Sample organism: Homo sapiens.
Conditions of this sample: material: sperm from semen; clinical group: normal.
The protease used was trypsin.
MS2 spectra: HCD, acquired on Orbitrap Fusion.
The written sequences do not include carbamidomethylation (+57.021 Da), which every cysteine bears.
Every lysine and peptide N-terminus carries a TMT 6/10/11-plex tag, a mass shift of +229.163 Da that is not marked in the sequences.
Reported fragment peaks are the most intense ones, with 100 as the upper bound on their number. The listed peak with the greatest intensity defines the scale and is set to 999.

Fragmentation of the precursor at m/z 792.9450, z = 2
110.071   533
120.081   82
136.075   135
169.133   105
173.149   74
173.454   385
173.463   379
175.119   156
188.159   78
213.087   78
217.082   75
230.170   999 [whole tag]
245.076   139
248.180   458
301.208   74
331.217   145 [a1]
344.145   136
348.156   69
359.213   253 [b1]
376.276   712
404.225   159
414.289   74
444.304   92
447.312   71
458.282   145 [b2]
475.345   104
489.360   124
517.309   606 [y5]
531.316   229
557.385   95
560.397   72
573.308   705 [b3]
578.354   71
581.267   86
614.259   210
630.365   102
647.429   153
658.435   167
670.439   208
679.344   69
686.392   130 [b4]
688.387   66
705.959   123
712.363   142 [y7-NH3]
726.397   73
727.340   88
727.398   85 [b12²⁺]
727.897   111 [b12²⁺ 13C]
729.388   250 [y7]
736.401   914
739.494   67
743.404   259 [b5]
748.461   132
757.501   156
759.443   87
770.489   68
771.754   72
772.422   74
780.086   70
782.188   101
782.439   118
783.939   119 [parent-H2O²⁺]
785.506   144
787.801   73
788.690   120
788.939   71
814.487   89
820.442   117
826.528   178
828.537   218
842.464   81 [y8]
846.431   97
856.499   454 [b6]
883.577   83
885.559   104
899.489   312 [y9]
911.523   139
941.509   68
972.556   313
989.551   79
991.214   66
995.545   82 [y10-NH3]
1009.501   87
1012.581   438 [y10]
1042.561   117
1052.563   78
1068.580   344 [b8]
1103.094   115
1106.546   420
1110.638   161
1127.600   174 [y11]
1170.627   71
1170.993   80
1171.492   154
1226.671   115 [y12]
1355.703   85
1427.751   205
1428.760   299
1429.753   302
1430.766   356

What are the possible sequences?
1. EVDIGIPDATGRL (prob. 99%)

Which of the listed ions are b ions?
b1, b2, b3, b4, b5, b6, b8 and b12.

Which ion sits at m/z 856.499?
m/z 856.499 represents b6, namely the first 6 residues (EVDIGI), charge 1+.